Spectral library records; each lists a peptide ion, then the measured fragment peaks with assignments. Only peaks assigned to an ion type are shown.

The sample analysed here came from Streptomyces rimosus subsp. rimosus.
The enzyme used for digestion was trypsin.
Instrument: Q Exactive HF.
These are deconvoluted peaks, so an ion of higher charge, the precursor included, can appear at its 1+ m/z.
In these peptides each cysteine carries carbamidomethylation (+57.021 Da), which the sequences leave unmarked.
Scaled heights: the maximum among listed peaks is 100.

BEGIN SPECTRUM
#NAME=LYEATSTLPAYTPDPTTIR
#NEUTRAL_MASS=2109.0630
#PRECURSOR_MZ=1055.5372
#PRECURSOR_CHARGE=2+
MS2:
169.097 [2] int(PA); 175.120 [8] y1; 201.087 [2] int(EA); 249.161 [5] a2;
277.155 [6] b2; 293.114 [3] int(YE); 364.150 [4] int(YEA); 406.199 [4] b3;
465.200 [2] int(YEAT); 477.236 [3] b4; 560.272 [4] b5-H2O; 578.287 [3] b5;
587.354 [45] y5; 748.347 [3] b7-H2O; 799.432 [8] y7; 861.433 [3] b8-H2O;
900.489 [5] y8; 1063.540 [4] y9; 1231.636 [100] y11; 1344.720 [12] y12;
1445.762 [11] y13; 1532.792 [9] y14; 1633.853 [4] y15; 1704.885 [2] y16
END SPECTRUM
Assignment confidence: 0.99

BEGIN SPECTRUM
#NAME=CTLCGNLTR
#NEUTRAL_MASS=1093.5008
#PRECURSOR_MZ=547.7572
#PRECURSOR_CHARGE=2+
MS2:
86.097 [100] imm L/I; 112.087 [14] imm R-NH3; 133.044 [34] a1; 158.093 [15] y1-NH3;
175.120 [91] y1; 234.091 [33] a2; 244.075 [25] b2-H2O; 262.087 [28] b2;
276.168 [9] y2; 357.160 [13] b3-H2O; 375.172 [10] b3; 503.297 [28] y4;
560.317 [49] y5; 720.348 [88] y6; 833.432 [74] y7; 934.482 [16] y8
END SPECTRUM
Assignment confidence: 0.99